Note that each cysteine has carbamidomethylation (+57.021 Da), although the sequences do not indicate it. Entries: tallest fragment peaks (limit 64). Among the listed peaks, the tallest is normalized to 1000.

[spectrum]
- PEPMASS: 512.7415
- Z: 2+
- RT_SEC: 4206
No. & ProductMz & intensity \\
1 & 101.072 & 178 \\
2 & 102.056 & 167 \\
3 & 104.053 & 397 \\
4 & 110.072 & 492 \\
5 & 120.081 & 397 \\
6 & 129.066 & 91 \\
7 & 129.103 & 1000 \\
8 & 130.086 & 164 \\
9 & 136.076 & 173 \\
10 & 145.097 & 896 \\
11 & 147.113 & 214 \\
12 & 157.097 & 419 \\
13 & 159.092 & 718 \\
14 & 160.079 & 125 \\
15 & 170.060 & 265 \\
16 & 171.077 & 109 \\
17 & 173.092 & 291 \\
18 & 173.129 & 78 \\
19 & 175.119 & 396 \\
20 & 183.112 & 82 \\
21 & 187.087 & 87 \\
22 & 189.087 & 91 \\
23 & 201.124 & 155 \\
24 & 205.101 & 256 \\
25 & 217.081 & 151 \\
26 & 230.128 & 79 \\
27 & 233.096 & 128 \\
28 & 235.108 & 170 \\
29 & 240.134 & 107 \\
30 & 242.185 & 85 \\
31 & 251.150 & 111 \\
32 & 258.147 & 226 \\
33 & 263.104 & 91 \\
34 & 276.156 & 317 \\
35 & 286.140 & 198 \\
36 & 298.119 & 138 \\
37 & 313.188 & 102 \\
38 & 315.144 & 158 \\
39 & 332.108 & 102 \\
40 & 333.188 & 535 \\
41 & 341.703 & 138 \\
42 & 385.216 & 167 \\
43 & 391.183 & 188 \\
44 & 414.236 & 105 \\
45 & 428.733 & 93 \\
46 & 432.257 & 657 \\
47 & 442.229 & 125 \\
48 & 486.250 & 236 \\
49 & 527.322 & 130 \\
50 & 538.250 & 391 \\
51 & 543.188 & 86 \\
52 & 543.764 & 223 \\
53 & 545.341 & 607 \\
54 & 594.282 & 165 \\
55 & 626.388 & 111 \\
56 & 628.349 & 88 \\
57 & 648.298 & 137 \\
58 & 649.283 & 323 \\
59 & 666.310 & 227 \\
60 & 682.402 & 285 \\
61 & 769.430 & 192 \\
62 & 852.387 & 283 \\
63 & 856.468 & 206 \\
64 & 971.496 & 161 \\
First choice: TAWQFDEK (almost certain)
Mods: none
Calculated mass: 1023.4662 Da
Bond coverage: 6 of 7
Protein: Eukaryotic translation initiation factor 2 subunit 1 (DPMN_091790, A0A9D4R116)
Protein positions: 53-60
Order taken from the database: T1-A2
Annotation: y1 at 147.113; y2 at 276.156; y3 at 391.183; y4 at 538.250; y5 at 666.310; y6 at 852.387; b2 at 173.092; y1-18 at 129.103; y1-17 at 130.086; y2-18 at 258.147; y5-18 at 648.298; y5-17 at 649.283; a2 at 145.097; immonium Q at 101.072; immonium E at 102.056; immonium F at 120.081; immonium W at 159.092

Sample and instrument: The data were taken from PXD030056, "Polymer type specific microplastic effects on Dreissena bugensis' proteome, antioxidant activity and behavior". The sample was sourced from Dreissena rostriformis bugensis. Experimental condition: material: digestive gland. Cleaved with trypsin. Spectrometer: Q Exactive HF-X.